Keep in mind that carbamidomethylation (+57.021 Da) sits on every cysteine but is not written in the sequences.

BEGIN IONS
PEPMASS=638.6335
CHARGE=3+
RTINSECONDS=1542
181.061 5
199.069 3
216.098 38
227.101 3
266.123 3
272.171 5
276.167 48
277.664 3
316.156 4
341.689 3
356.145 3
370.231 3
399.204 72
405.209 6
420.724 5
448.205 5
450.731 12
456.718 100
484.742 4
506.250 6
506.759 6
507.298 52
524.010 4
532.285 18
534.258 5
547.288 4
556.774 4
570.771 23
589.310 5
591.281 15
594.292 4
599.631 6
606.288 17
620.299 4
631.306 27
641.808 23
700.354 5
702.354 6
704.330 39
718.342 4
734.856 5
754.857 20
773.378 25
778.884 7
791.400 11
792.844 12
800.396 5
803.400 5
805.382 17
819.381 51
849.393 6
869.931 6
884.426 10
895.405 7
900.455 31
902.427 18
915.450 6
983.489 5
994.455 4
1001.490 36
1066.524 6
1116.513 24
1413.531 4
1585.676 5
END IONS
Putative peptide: GRRPSQDDVEAAPEETR as its M+1 isotope
Match confidence: 90%
Modified residues: none
Chemical formula: C76H125N27O31
Calculated monoisotopic mass: 1911.9035 Da
Matched intensity: 62%
Bond coverage: 12 of 16
Protein match: ATP-dependent DNA helicase Q4 (RECQL4, O94761)
Position in protein: 23-39
Protein's organism: Homo sapiens
Precursor neutral mass: 1912.879 Da (M+1 peak)
Peak identities: 276.167 (y2), 405.209 (y3), 534.258 (y4), 631.306 (y5), 316.156 (y5^2+), 773.378 (y7), 902.427 (y8), 1001.490 (y9), 1116.513 (y10), 370.231 (b3), 277.664 (b5^2+), 341.689 (b6^2+), 399.204 (b7^2+), 456.718 (b8^2+), 506.250 (b9^2+), 570.771 (b10^2+), 606.288 (b11^2+), 641.808 (b12^2+), 754.857 (b14^2+), 819.381 (b15^2+), 983.489 (y9-H2O), 895.405 (b8-NH3), 448.205 (b8-NH3^2+), 216.098 (int SQ), 227.101 (int PE), 356.145 (int PEE)

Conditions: The sample analysed here came from Homo sapiens. Recorded for this sample: run type: fraction series; material: cell lysate tryptic digest; method: 2D SCX-RP UHPLC-MS/MS, short gradients; fraction: SCX 50 mM salt step. Digestion protease: trypsin. These are HCD spectra.